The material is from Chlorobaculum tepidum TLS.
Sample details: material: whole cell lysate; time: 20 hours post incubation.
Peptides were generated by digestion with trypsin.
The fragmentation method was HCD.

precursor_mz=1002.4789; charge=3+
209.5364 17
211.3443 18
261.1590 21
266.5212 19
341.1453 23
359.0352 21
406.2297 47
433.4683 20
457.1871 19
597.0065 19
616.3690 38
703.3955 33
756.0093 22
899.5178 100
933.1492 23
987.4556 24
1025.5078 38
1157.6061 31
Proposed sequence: LVHQYMNTM(ox)NGPADFLEEPVSPITGTK
Chance of being right: 0.35
Alternatives: LVHQYM(ox)NTMNGPADFLEEPVSPITGTK [0.20]; something unlisted [0.45]
These differ only in where the modification sits.
Neutral mass: 3004.415 Da
Fragment ions under the best match:
209.5364 17 n/a
211.3443 18 n/a
261.1590 21 int(FL)
266.5212 19 n/a
341.1453 23 int(GPAD)
359.0352 21 n/a
406.2297 47 y4
433.4683 20 n/a
457.1871 19 n/a
597.0065 19 n/a
616.3690 38 y6
703.3955 33 y7
756.0093 22 n/a
899.5178 100 y9
933.1492 23 n/a
987.4556 24 b8
1025.5078 38 n/a
1157.6061 31 y11